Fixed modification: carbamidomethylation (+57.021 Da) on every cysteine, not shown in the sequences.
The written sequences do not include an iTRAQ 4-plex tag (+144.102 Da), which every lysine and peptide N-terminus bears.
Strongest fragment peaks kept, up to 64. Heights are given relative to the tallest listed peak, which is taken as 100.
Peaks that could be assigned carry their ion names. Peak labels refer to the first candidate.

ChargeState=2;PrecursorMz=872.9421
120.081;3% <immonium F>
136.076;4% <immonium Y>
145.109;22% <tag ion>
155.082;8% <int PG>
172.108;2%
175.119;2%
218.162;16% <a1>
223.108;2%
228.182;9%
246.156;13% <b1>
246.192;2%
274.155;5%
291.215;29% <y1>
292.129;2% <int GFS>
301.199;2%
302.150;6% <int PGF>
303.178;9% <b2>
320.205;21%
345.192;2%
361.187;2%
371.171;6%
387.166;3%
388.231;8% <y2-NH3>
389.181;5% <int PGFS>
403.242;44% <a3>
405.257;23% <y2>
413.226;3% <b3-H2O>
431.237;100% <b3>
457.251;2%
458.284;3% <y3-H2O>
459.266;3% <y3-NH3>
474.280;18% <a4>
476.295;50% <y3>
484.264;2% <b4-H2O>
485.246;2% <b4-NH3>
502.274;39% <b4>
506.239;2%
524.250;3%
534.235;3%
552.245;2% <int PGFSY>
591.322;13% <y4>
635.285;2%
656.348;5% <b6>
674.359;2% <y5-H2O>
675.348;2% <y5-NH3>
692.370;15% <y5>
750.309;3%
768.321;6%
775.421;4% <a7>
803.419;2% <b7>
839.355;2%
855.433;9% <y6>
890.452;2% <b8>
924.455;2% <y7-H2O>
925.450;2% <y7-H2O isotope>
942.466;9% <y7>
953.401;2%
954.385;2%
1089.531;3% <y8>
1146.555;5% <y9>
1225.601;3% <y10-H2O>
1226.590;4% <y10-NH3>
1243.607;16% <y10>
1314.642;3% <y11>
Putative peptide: TGQAPGFSYTDANK, 99%
Modified residues: only the fixed ones
Formula: C71[13C]6H117N19[15N]2O25
Theoretical neutral mass: 1743.8671 Da
Mass error: +1.4 ppm
Share of listed intensity explained: 86%
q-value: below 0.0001
Precursor neutral mass: 1743.870 Da

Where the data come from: Source organism: Mus musculus. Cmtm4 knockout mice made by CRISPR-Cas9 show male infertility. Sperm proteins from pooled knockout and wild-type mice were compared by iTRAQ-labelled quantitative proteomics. Conditions of this sample: material: sperm; itraq mix: Cmtm4 knockout and wild type. Proteolytic enzyme: trypsin. Tandem mass spectra were obtained on Q Exactive.